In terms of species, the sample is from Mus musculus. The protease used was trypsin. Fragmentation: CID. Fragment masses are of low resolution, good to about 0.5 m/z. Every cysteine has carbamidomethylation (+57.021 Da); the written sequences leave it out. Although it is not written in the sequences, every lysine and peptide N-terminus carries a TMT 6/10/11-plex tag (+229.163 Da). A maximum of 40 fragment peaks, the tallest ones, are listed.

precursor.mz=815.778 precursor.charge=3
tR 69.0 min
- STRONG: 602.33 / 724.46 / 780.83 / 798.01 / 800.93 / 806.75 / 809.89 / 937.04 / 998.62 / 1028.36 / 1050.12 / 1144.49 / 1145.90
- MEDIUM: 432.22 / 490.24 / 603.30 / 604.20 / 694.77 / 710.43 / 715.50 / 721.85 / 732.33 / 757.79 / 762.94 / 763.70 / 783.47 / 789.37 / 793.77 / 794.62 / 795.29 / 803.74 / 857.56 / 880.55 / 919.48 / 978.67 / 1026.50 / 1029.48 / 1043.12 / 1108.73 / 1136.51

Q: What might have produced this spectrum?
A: MENQLSASKPTGGLPETAR [0.99]

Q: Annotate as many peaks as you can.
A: y10 998.62; y12++ 721.85; y13++ 757.79; y14++ 800.93; y15++ 857.56; y17++ 978.67; y18++ 1043.12; b2 490.24; b3 604.20; b4 732.33; b9++ 724.46; b13++ 880.55; b14++ 937.04; b16++ 1050.12; b18++ 1136.51; y8-NH3 783.47; b9-H2O++ or b4-NH3 715.50; p-H2O+++ 809.89

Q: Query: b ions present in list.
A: b2, b3, b4, b9, b13, b14, b16 and b18.